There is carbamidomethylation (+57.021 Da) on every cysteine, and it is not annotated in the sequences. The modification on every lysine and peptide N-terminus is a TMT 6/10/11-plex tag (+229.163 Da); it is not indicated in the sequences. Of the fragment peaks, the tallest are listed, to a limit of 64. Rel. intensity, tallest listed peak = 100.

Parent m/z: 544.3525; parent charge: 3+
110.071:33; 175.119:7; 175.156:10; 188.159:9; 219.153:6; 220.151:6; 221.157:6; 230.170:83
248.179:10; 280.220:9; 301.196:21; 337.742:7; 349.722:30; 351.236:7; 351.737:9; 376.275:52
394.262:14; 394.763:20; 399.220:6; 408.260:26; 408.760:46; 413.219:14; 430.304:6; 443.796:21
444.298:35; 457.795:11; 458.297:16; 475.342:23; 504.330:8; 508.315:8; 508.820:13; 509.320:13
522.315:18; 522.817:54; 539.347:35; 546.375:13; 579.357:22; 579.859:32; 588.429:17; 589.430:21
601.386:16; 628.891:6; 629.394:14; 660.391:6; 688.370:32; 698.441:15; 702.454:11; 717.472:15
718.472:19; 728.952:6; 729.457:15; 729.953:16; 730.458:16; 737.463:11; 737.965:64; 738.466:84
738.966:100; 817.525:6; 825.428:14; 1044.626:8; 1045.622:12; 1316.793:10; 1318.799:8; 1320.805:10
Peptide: KNNVELVK 99%
PTMs: only the fixed ones
Elemental formula: C65[13C]12H134N15[15N]3O19
Theoretical neutral mass: 1630.0386 Da
Matched intensity: 24%
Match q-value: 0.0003
Source protein: Toxic anion resistance protein (D0Y83_15550, A0A222ET88)
Protein positions: 259-266
Organism: Qipengyuania flava
Neutral mass: 1630.036 Da
Explained peaks:
110.071:33 "none"; 175.119:7 "none"; 175.156:10 "none"; 188.159:9 "none"; 219.153:6 "none"; 220.151:6 "none"; 221.157:6 "none"; 230.170:83 "intact tag"
248.179:10 "none"; 280.220:9 "none"; 301.196:21 "none"; 337.742:7 "none"; 349.722:30 "none"; 351.236:7 "b2++"; 351.737:9 "none"; 376.275:52 "y1"
394.262:14 "none"; 394.763:20 "none"; 399.220:6 "none"; 408.260:26 "b3++"; 408.760:46 "none"; 413.219:14 "none"; 430.304:6 "none"; 443.796:21 "none"
444.298:35 "none"; 457.795:11 "b4++"; 458.297:16 "none"; 475.342:23 "y2"; 504.330:8 "none"; 508.315:8 "none"; 508.820:13 "none"; 509.320:13 "none"
522.315:18 "b5++"; 522.817:54 "y7++"; 539.347:35 "none"; 546.375:13 "none"; 579.357:22 "none"; 579.859:32 "none"; 588.429:17 "y3"; 589.430:21 "none"
601.386:16 "none"; 628.891:6 "none"; 629.394:14 "none"; 660.391:6 "none"; 688.370:32 "none"; 698.441:15 "none"; 702.454:11 "none"; 717.472:15 "y4"
718.472:19 "none"; 728.952:6 "none"; 729.457:15 "none"; 729.953:16 "none"; 730.458:16 "none"; 737.463:11 "none"; 737.965:64 "none"; 738.466:84 "none"
738.966:100 "none"; 817.525:6 "none"; 825.428:14 "none"; 1044.626:8 "y7"; 1045.622:12 "none"; 1316.793:10 "none"; 1318.799:8 "none"; 1320.805:10 "none"

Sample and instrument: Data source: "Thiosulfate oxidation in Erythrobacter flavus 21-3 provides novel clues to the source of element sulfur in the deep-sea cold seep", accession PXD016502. Sample from Qipengyuania flava. Sample details: strain: 21-3; genome: CP032228; material: cells; genotype: wild type; medium: 2216E marine broth in artificial seawater. Enzymatic digestion was performed using trypsin. Precursors were fragmented using HCD; instrument: Q Exactive Plus.